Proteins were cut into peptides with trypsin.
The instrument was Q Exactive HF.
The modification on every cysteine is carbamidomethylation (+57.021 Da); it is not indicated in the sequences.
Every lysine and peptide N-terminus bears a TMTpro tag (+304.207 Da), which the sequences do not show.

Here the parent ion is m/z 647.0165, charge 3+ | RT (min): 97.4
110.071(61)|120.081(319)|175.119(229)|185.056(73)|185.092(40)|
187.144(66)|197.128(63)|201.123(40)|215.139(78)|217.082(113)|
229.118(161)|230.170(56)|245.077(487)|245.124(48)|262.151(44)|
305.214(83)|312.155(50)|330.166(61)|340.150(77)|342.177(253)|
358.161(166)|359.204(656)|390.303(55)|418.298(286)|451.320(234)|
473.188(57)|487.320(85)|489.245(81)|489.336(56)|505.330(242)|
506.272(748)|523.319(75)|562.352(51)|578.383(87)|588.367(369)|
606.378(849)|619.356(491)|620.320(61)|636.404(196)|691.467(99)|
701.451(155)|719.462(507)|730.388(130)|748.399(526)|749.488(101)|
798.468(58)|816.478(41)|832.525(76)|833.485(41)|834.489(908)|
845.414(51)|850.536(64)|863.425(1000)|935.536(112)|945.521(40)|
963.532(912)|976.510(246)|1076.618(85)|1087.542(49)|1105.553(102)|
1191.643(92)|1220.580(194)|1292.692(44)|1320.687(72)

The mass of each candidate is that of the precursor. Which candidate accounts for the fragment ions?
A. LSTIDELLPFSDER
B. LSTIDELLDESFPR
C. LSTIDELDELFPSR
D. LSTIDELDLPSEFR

Candidate C. Count of matched b and y ions: 12 for A, 13 for B, 19 for C and 14 for D.

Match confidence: firm
Ion assignments:
120.081  imm F
175.119  y1
185.092  int PS
187.144  int TI-CO
197.128  int TI-H2O
201.123  int ID-CO
215.139  int TI
217.082  int DE-CO
229.118  int ID
245.077  int DE
245.124  y2-NH3
262.151  y2
305.214  intact tag
312.155  int TID-H2O
330.166  int TID
340.150  int IDE-H2O
342.177  y3-NH3
358.161  int IDE
359.204  y3
390.303  a1
418.298  b1
473.188  int DELD
487.320  b2-H2O
489.245  y4-NH3
505.330  b2
506.272  y4
578.383  a3
588.367  b3-H2O
606.378  b3
619.356  y5
691.467  a4
701.451  b4-H2O
719.462  b4
730.388  y6-H2O
748.399  y6
816.478  b5-H2O
834.489  b5
845.414  y7-H2O
863.425  y7
935.536  a6
945.521  b6-H2O
963.532  b6
976.510  y8
1076.618  b7
1087.542  y9-H2O
1105.553  y9
1191.643  b8
1220.580  y10
1292.692  a9
1320.687  b9